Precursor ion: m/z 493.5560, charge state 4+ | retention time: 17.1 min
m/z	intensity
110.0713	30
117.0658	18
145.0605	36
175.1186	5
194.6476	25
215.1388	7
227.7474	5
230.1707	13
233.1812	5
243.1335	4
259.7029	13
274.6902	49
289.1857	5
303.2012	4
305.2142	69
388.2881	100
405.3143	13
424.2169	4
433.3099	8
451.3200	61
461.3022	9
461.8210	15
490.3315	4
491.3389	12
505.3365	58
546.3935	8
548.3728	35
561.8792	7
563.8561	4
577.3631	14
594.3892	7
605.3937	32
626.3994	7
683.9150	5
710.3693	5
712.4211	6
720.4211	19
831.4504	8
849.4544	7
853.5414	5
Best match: SGK[TMTpro]K[TMTpro]LEDGPK[TMTpro], probability 0.99
Modifications: a TMTpro tag on K3, a TMTpro tag on K4 and a TMTpro tag on K10; Elemental formula: C69[13C]21H154N16[15N]6O25; Intensity explained: 63%; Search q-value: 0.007; Neutral mass: 1970.195 Da; Order not shown by the fragments: S1-G2
Assignments:
110.0713	30	n/a
117.0658	18	a2+
145.0605	36	b2+
175.1186	5	n/a
194.6476	25	n/a
215.1388	7	internal LE-CO
227.7474	5	n/a
230.1707	13	n/a
233.1812	5	n/a
243.1335	4	internal LE
259.7029	13	n/a
274.6902	49	y2++
289.1857	5	b3++
303.2012	4	y3++
305.2142	69	whole tag
388.2881	100	n/a
405.3143	13	n/a
424.2169	4	n/a
433.3099	8	y1-H2O+
451.3200	61	y1+
461.3022	9	n/a
461.8210	15	n/a
490.3315	4	internal GK[TMTpro]
491.3389	12	n/a
505.3365	58	b4++
546.3935	8	internal K[TMTpro]L
548.3728	35	y2+
561.8792	7	b5++
563.8561	4	n/a
577.3631	14	b3+
594.3892	7	n/a
605.3937	32	y3+
626.3994	7	b6++
683.9150	5	b7++
710.3693	5	n/a
712.4211	6	b8++
720.4211	19	y4+
831.4504	8	y5-H2O+
849.4544	7	n/a
853.5414	5	n/a

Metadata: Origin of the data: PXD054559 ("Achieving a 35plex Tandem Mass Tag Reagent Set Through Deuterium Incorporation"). The sample is from Homo sapiens. Sample conditions: material: cells. Enzymatic digestion was performed using trypsin. The fragments were produced by HCD.